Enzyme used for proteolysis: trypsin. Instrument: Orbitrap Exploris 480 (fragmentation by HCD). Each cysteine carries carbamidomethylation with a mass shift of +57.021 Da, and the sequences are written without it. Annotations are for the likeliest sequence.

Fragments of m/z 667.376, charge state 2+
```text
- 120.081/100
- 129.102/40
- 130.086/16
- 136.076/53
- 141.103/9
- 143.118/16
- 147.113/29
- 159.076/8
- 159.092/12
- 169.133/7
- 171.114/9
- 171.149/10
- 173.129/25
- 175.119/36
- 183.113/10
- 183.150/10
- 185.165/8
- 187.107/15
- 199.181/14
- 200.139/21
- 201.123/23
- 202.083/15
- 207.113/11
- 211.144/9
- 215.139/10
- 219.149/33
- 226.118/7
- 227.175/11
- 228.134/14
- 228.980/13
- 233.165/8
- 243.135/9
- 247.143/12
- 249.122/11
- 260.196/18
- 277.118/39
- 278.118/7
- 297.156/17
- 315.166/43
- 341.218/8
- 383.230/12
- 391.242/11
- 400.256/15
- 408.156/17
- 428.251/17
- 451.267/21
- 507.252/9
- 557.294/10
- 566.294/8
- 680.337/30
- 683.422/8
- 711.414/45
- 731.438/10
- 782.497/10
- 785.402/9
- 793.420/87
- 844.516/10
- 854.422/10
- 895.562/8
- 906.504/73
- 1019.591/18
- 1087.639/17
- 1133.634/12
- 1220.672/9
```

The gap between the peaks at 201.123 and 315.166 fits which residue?
The interval measures 114.043 and matches asparagine (N), residue mass 114.043.

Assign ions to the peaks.
y6 793.420
y7 906.504
imm(Y) 136.076
b3 315.166
y1 175.119
y5 680.337
a2 173.129
b2 201.123
y3 451.267
y8 1019.591
b3-H2O 297.156
b4 428.251
a4 400.256
y9 1133.634
b2-H2O 183.113
y10 1220.672
y4 566.294
int. NLI 341.218

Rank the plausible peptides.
{"LSNLIINDYLR": "high, 99%"}

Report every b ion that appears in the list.
b2, b3 and b4.

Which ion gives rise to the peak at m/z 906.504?
The ion observed at m/z 906.504 is y7. It represents the last 7 residues (IINDYLR), charge 1+.

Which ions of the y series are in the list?
y1, y3, y4, y5, y6, y7, y8, y9 and y10.

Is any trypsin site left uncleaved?
There are none.